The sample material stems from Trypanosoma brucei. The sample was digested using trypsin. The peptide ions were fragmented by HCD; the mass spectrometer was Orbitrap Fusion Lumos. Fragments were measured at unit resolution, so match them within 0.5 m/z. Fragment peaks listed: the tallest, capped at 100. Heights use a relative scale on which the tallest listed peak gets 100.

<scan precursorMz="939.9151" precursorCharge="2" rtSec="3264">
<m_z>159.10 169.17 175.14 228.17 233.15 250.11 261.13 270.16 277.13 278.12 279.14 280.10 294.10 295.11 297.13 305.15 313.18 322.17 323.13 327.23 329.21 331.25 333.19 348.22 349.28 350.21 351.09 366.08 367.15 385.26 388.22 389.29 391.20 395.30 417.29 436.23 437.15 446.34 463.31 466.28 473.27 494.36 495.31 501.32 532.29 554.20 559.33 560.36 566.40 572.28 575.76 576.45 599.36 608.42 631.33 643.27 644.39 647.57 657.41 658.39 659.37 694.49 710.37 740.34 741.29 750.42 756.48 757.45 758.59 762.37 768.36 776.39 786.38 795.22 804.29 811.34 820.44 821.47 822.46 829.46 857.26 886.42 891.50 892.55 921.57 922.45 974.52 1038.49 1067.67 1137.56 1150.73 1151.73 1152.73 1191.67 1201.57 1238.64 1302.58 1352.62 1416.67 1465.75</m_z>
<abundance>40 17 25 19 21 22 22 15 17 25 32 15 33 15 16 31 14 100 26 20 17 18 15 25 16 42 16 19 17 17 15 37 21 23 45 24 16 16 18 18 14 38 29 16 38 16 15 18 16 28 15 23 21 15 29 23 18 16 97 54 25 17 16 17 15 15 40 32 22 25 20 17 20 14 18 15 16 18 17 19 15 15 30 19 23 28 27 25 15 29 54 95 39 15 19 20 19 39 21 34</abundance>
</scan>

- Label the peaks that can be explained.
  y1+ (175.14); y3+ (417.29); y4+ (532.29); y5+ (631.33); y6+ (762.37); y7+ (891.50); y8+ (1038.49); y9+ (1201.57); y10+ (1302.58); y11+ (1416.67); b2+ (350.21); b3+ (463.31); b4-H2O+ (559.33); b4-NH3+ (560.36); a2+ (322.17); y7+ iso1 (892.55)

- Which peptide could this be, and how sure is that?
  1) WYLNTYM[+15.9949]EMVDNQR (near certain, 98%)

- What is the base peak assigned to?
  The ion at m/z 322.17 is a2+, corresponding to the first 2 residues (WY), charge 1+, minus CO.